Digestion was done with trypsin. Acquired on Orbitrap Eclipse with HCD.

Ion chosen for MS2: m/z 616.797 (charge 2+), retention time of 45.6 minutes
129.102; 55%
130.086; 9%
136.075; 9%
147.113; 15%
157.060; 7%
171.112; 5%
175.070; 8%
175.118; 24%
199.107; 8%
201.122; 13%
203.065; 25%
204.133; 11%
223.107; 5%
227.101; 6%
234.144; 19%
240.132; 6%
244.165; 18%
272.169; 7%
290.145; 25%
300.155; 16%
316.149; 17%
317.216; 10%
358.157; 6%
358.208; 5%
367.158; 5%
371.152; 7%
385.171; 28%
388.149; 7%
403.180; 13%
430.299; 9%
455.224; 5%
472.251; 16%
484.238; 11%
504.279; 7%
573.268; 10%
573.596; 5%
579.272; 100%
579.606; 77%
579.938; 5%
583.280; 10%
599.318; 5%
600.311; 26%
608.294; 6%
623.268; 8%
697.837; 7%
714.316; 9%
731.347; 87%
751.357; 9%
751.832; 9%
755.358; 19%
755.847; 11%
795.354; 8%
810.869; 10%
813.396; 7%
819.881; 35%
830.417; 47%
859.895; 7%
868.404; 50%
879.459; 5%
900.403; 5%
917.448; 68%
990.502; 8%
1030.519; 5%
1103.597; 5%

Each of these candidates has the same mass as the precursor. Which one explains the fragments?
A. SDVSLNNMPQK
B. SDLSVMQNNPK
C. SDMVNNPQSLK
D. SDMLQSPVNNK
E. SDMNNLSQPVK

Select B (SDLSVMQNNPK).

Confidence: secure
What each peak is: {"147.113": "y1", "244.165": "y2", "358.208": "y3", "472.251": "y4", "600.311": "y5", "731.347": "y6", "830.417": "y7", "917.448": "y8", "1030.519": "y9", "203.065": "b2", "316.149": "b3", "403.180": "b4", "129.102": "y1-H2O", "130.086": "y1-NH3", "455.224": "y4-NH3", "583.280": "y5-NH3", "714.316": "y6-NH3", "813.396": "y7-NH3", "385.171": "b4-H2O", "484.238": "b5-H2O", "175.070": "a2", "608.294": "precursor-NH3^2"}